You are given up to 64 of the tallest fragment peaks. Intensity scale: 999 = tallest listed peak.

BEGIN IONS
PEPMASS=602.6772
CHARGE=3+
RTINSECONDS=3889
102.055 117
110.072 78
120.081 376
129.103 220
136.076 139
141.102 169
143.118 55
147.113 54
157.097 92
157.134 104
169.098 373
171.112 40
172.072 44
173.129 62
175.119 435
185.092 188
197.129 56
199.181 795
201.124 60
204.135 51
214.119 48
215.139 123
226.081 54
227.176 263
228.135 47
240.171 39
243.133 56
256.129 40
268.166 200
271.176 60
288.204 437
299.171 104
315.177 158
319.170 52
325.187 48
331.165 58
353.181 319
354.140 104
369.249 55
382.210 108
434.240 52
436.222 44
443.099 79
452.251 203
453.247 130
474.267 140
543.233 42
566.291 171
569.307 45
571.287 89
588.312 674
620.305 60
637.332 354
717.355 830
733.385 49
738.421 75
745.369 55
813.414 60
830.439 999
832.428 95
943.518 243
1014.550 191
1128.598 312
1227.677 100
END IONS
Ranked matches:
#1 ILPSPAVNALLENGELR | 0.99
Modifications: none | Precursor mass error: +2.8 ppm | Matched intensity: 74% | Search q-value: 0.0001 | From protein: Uncharacterized protein (FUT82_07795, A0A0B7GPS7) | Residues: 37-53 | Neutral mass: 1805.010 Da | Order not fixed by the main ion series: P3-A6, N8-A9, G14-E15
Labelled peaks: 102.06 [imm(E)]; 141.10 [internal PA-CO]; 143.12 [internal AV-CO]; 157.10 [internal PS-CO]; 169.10 [internal PA]; 171.11 [internal AV]; 172.07 [internal NG]; 175.12 [y1]; 185.09 [internal PS]; 199.18 [a2]; 214.12 [internal VN]; 215.14 [internal LE-CO]; 227.18 [b2]; 243.13 [internal LE]; 256.13 [internal SPA]; 268.17 [internal PAV]; 271.18 [y2-NH3]; 288.20 [y2]; 299.17 [internal NAL]; 353.18 [internal PSPA]; 382.21 [internal PAVN]; 452.25 [internal PSPAV]; 453.25 [internal PAVNA]; 474.27 [y4]; 566.29 [internal PSPAVN]; 571.29 [y5-NH3]; 588.31 [y5]; 717.36 [y6]; 733.39 [y14-NH3 2+]; 813.41 [y7-NH3]; 830.44 [y7]; 943.52 [y8]; 1128.60 [y10]; 1227.68 [y11]

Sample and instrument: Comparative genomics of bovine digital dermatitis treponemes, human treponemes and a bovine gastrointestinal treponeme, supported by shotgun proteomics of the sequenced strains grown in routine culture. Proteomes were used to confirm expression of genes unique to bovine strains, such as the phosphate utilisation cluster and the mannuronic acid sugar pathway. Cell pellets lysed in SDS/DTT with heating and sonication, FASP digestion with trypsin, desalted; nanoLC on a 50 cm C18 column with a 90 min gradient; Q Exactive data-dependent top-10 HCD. The digest was prepared with trypsin. The peptides were measured on Q Exactive.